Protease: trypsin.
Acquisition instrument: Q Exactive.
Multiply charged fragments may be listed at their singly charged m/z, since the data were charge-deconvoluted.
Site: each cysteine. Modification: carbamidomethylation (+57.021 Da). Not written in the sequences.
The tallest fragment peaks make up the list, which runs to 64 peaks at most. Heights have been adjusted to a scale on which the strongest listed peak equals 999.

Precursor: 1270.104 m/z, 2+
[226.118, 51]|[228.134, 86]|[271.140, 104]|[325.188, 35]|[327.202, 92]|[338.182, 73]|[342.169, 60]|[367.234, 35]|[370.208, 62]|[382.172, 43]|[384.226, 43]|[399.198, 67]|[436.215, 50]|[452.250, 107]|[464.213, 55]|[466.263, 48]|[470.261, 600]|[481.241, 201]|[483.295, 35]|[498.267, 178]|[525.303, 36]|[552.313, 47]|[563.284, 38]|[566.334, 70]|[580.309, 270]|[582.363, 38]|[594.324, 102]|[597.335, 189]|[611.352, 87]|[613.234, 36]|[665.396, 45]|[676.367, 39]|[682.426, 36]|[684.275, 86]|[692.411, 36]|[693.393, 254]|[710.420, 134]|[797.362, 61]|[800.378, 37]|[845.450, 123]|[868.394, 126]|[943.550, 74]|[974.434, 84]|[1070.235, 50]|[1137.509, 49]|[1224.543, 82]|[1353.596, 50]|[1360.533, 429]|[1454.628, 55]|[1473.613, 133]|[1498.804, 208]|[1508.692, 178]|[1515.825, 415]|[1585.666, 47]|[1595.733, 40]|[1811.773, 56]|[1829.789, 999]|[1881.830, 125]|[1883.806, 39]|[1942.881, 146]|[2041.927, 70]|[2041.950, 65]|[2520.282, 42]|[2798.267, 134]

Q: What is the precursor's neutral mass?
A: Neutral mass: 2538.193 Da; formula: (m/z − 1.00728) × 2.

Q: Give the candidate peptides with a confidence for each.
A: {"GNVQVVLPFMTESYSSSQDPPEK": "98%"}

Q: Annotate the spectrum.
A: int. VQ at 228.134, b3 at 271.140, int. VQV at 327.202, b4-NH3 at 382.172, b4 at 399.198, y4-H2O at 452.250, y4 at 470.261, b5-NH3 at 481.241, b5 at 498.267, b6-NH3 at 580.309, b6 at 597.335, a7 at 682.426, b7-H2O at 692.411, b7-NH3 at 693.393, b7 at 710.420, y7 at 800.378, y9 at 974.434, y10 at 1137.509, y11 at 1224.543, y13 at 1454.628, y14 at 1585.666, y16-H2O at 1811.773, y16 at 1829.789, y17 at 1942.881, y18 at 2041.950